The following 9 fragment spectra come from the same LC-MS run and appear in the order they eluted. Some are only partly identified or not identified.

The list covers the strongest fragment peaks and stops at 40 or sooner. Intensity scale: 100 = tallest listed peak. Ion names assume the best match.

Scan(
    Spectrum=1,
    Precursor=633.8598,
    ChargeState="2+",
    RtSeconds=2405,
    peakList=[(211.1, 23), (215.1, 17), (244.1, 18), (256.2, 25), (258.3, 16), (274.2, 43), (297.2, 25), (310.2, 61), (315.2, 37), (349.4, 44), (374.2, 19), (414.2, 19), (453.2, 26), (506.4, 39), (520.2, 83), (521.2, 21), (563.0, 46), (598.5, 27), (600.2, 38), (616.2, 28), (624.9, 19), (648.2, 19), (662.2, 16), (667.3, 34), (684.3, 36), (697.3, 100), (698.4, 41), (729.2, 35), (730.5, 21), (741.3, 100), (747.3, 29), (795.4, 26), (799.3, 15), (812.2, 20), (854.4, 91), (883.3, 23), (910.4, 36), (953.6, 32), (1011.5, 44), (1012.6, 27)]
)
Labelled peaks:
* 520.2 = y4
* 310.2 = y2
* 563.0 = y9++
* 1011.5 = y8
* 506.4 = y8++
* 600.2 = b6
* 910.4 = y7
* 667.3 = y5
* 747.3 = b7
* 598.5 = y10++
* 1012.6 = y8 M+1
* 795.4 = y6
* 256.2 = b3
* 521.2 = y4 M+1
* 374.2 = b7++
* 624.9 = prec-H2O++
Matches: {"AALTDKFPLYK": "99%"}
Error: +2.4 ppm | Explained intensity: 40% | Bonds covered: 8 of 10 | Protein: Serine hydroxymethyltransferase (glyA, P39148) | Location: 401-411 | Neutral mass: 1265.705 Da | Peptide ends: one end was not made by the enzyme

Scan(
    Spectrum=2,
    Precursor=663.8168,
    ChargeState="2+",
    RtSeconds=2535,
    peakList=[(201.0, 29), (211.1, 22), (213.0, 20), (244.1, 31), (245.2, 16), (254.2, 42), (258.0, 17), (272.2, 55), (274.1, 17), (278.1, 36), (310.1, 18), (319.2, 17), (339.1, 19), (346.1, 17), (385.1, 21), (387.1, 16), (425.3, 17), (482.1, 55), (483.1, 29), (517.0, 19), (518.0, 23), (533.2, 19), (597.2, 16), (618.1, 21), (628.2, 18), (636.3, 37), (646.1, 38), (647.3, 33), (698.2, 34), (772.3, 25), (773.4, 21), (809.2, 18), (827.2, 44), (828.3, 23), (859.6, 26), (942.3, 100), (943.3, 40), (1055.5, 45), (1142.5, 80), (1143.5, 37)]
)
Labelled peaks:
* 942.3 = y8
* 1142.5 = y10
* 482.1 = y4
* 272.2 = b3
* 1055.5 = y9
* 827.2 = y7
* 254.2 = b3-H2O
* 943.3 = y8 M+1
* 1143.5 = y10 M+1
* 278.1 = y2
* 698.2 = y6
* 244.1 = a3
* 385.1 = b4
* 809.2 = y7-H2O
* 628.2 = y11++
* 425.3 = y3
* 597.2 = y5
Matches: {"ALSLN[Deamidated]ETDGFMK": "99%"}
Error: +1.3 ppm | Explained intensity: 57% | Bonds covered: 10 of 11 | Protein: Dihydrolipoyl dehydrogenase (pdhD, P21880) | Location: 389-400 | Neutral mass: 1325.619 Da

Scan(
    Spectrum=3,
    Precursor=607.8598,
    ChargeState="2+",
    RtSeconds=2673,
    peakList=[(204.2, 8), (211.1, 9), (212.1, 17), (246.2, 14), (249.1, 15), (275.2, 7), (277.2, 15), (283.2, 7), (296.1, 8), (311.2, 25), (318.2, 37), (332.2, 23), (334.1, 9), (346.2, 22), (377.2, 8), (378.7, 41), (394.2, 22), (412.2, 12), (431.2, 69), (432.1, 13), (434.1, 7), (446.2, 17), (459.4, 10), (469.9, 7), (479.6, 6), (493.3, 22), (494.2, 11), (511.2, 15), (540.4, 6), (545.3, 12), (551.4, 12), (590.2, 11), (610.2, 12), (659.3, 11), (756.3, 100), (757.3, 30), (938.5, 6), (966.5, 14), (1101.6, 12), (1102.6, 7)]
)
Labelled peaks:
* 756.3 = y7
* 431.2 = a4
* 378.7 = y7++
* 318.2 = a3
* 757.3 = y7 M+1
* 346.2 = b3
* 446.2 = y4
* 249.1 = a2
* 277.2 = b2
* 246.2 = y2
* 551.4 = y10++
* 1101.6 = y10
* 545.3 = y5
* 659.3 = y6
* 459.4 = b4
* 469.9 = y9++
* 1102.6 = y10 M+1
* 938.5 = y9
Matches: {"LYS[Dehydrated]LPNVTVVK": "90%"}
Error: -1.7 ppm | Explained intensity: 62% | Bonds covered: 8 of 10 | Protein: NADH dehydrogenase (ahpF, P42974) | Location: 392-402 | Neutral mass: 1213.705 Da

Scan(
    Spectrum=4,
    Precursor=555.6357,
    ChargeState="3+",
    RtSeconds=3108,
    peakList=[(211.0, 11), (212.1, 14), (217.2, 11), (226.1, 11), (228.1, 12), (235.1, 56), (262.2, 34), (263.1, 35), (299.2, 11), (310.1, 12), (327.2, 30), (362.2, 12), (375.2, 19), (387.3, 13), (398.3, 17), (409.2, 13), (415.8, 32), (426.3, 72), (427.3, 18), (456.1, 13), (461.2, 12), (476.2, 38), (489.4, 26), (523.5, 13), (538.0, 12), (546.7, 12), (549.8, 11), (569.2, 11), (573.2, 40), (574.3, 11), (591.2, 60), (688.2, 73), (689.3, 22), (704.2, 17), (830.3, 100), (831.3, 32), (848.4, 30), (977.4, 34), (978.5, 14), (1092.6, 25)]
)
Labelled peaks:
* 830.3 = y8
* 688.2 = b6
* 426.3 = b4
* 591.2 = y5
* 573.2 = b5
* 476.2 = y4
* 977.4 = y9
* 262.2 = y2
* 415.8 = y8++
* 831.3 = y8 M+1
* 327.2 = b3
* 489.4 = y9++
* 1092.6 = y10
* 689.3 = b6 M+1
* 375.2 = y3
* 427.3 = b4 M+1
* 398.3 = a4
* 704.2 = y6
* 978.5 = y9 M+1
* 387.3 = y7++
* 409.2 = b4-NH3 or b7-H2O++
* 228.1 = b2
* 310.1 = b3-NH3
* 546.7 = y10++
* 574.3 = b5 M+1
* 211.0 = b2-NH3
* 299.2 = a3
* 549.8 = prec-H2O+++
Matches: {"KVVVFDFGS[Dehydrated]LDTLDK": "85%"}
Error: +1.9 ppm | Explained intensity: 78% | Bonds covered: 12 of 14 | Protein: Petrobactin-binding protein YclQ (yclQ, P94421) | Location: 56-70 | Neutral mass: 1663.885 Da

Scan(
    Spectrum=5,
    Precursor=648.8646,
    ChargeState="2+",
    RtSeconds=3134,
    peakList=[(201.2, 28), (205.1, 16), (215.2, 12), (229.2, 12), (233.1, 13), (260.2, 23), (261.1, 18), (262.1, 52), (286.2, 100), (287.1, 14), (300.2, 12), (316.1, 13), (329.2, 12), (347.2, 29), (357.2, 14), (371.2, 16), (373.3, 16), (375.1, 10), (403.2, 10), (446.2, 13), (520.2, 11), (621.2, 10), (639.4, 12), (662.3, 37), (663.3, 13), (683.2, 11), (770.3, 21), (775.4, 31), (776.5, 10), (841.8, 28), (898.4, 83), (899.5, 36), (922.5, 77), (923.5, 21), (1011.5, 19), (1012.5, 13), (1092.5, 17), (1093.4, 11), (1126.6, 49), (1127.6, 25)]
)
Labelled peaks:
* 286.2 = b3
* 898.4 = y8
* 1126.6 = y10
* 899.5 = y8 M+1
* 1127.6 = y10 M+1
* 260.2 = y2
* 770.3 = y6
* 1011.5 = y9
* 373.3 = y3
* 371.2 = a4
* 1012.5 = y9 M+1
* 683.2 = y5
* 520.2 = y4
Matches: {"AVDLGASYFILK": "99%"}
Error: +1.6 ppm | Explained intensity: 44% | Bonds covered: 8 of 11 | Protein: Stage 0 sporulation protein A (spo0A, P06534) | Location: 97-108 | Neutral mass: 1295.715 Da

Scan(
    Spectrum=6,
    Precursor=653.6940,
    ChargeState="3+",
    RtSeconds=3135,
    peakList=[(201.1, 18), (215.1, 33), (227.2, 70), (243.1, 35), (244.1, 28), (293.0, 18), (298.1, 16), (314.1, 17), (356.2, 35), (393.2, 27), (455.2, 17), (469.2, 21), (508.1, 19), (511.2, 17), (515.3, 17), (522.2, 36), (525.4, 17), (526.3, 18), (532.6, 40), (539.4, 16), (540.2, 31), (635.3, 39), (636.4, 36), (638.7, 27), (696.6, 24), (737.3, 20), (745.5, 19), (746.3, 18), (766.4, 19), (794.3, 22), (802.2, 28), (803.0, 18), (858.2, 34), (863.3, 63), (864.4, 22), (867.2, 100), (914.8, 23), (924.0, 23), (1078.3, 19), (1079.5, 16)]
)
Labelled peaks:
* 867.2 = y14++
* 227.2 = b2
* 863.3 = y7
* 635.3 = y5
* 522.2 = y4
* 356.2 = b3
* 802.2 = y13++
* 638.7 = y10++
* 393.2 = y3
* 696.6 = y11++
* 864.4 = y7 M+1
* 469.2 = b4
* 737.3 = y12-NH3++ or y12-H2O++
* 1078.3 = y9
* 766.4 = y6
* 1079.5 = y9 M+1
Matches: {"ILEIVDK[Butyryl]NTPMLEAFR": "70%"}
Neutral mass: 1958.060 Da

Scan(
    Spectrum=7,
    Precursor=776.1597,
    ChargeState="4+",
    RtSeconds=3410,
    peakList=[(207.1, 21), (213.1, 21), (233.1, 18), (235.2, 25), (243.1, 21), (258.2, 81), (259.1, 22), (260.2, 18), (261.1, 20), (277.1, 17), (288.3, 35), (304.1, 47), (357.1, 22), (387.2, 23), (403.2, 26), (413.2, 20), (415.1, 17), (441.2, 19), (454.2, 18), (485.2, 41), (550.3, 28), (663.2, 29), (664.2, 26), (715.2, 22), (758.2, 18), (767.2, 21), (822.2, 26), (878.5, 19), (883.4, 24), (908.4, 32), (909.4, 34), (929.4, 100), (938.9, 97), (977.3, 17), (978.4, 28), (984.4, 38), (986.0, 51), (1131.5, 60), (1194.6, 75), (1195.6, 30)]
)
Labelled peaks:
* 929.4 = y17++
* 1131.5 = b10
* 986.0 = y18++
* 304.1 = b3-H2O
* 485.2 = y5
* 550.3 = b5
* 822.2 = y15++
* 235.2 = b2
* 715.2 = y7
* 207.1 = a2
* 243.1 = y2-NH3 or y5++
* 878.5 = y16++
* 758.2 = b7-NH3
Matches: {"M[Oxidation]SSDLKPDQLLTIVDREVSLEETPGALK via the M+1 peak": "90%"}
Explained intensity: 37% | Bonds covered: 8 of 27 | Protein: Putative quinone oxidoreductase YhfP (yhfP, O07615) | Location: 288-315 | Neutral mass: 3100.610 Da (M+1 peak)

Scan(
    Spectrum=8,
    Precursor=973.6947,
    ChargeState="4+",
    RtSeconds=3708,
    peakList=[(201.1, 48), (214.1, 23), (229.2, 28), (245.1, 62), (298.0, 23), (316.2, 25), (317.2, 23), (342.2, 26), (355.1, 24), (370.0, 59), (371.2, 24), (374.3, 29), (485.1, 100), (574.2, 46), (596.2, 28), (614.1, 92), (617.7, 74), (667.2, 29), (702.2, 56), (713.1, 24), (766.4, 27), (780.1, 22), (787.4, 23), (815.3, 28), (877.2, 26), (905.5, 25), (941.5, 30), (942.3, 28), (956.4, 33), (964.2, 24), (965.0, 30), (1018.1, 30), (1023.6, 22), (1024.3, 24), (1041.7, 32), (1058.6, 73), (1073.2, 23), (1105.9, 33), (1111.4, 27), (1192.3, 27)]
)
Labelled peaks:
* 1105.9 = y19++
* 1041.7 = b21++
* 941.5 = b19++
* 1192.3 = b24++
* 316.2 = y3-NH3
* 214.1 = b2
Matches: {"VNPGESAAYEAAVSYGDEAVTDADEVEFEVWKEGEK via the M+1 peak": "55%"}
Neutral mass: 3890.750 Da (M+1 peak)

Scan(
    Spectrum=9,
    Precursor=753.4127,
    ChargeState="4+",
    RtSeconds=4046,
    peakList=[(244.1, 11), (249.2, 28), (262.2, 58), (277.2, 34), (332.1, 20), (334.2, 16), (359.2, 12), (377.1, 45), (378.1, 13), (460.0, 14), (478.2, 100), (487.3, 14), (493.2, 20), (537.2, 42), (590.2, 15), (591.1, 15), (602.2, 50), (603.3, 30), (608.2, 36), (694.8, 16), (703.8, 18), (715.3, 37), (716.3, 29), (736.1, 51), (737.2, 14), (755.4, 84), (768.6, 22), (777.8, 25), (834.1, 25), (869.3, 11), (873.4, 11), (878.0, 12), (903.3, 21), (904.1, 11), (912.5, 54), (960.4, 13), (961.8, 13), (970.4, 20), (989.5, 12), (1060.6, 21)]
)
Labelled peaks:
* 602.2 = y6
* 715.3 = y7
* 777.8 = b13++
* 834.1 = b14++
* 1060.6 = b19-H2O++
* 903.3 = y18++
* 703.8 = b12++
* 487.3 = y5
* 960.4 = y10
* 359.2 = y3
* 244.1 = y5++
* 873.4 = y9
Matches: {"LIRPEEIAHFVTFLSSPLSSAIN[Deamidated]GAALR": "90%"}
Error: -2.3 ppm | Explained intensity: 24% | Bonds covered: 10 of 27 | Protein: Uncharacterized oxidoreductase YvaG (yvaG, O32229) | Location: 227-254 | Neutral mass: 3009.622 Da

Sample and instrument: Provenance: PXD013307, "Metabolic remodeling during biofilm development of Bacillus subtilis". Source species: Bacillus subtilis subsp. subtilis NCIB 3610 = ATCC 6051 = DSM 10. Recorded for this sample: strain: NCIB 3610; material: pellicle biofilm cells; time: 32 h. Proteolytic enzyme: trypsin. Fragmentation technique: HCD. The fragment scans are low resolution (about ±0.5 m/z).